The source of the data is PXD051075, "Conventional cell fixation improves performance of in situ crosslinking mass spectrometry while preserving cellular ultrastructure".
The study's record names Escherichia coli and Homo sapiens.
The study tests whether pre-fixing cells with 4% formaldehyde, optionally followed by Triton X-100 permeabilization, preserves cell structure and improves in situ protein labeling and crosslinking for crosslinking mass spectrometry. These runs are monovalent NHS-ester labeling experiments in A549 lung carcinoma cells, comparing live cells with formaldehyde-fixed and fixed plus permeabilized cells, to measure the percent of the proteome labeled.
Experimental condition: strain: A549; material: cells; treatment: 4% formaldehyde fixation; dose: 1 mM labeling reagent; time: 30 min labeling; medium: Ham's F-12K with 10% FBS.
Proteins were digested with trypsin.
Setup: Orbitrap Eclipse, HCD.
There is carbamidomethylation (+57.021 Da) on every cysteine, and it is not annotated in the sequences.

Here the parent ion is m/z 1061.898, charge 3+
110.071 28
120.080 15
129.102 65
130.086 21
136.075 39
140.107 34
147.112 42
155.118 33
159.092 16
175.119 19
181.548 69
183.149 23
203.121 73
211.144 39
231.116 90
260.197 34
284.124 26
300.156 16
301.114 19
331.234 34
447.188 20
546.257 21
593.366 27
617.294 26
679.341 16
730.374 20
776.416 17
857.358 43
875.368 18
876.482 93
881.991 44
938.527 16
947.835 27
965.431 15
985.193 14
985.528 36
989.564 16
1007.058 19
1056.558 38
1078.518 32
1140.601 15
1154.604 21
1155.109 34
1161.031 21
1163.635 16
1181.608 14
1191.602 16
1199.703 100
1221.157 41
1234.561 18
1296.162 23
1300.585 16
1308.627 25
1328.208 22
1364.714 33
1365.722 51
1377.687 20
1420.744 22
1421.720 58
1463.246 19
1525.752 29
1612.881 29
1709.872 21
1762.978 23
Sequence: VMIGENVDEK[+56.0262]HLPTLDHPIIPADYVAIK
Match probability: 85%
Molecular formula: C145H231N35O43S
Theoretical neutral mass: 3182.6686 Da
Cleavages seen: 15 of 27
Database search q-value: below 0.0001
Protein match: Carbamoyl-phosphate synthase [ammonia], mitochondrial (CPS1, P31327)
Position in protein: 1282-1309
Taxon: Homo sapiens
Residues the ladder does not order: V1-M2, G4-V7, E9-K10, P13-H17, P18-I19, P21-D23
Peak assignments:
110.071 → H immonium
129.102 → y1-H2O
130.086 → y1-NH3
136.075 → Y immonium
147.112 → y1
183.149 → internal LP-CO
203.121 → a2
211.144 → internal LP
231.116 → b2
260.197 → y2
284.124 → internal PAD
300.156 → internal IGE
301.114 → internal GEN
331.234 → y3
447.188 → internal PADY
546.257 → internal PADYV
593.366 → y5
617.294 → internal PADYVA
876.482 → y8
881.991 → y16^2+
938.527 → y17^2+
985.193 → y26^3+
985.528 → y26^3+ isotope
989.564 → y9
1007.058 → y18^2+
1154.604 → b20^2+
1155.109 → b20^2+ isotope
1163.635 → y20^2+
1199.703 → y11
1221.157 → y21^2+
1296.162 → b23^2+
1308.627 → b11
1377.687 → b24^2+
1420.744 → y25^2+
1421.720 → b12
1762.978 → y16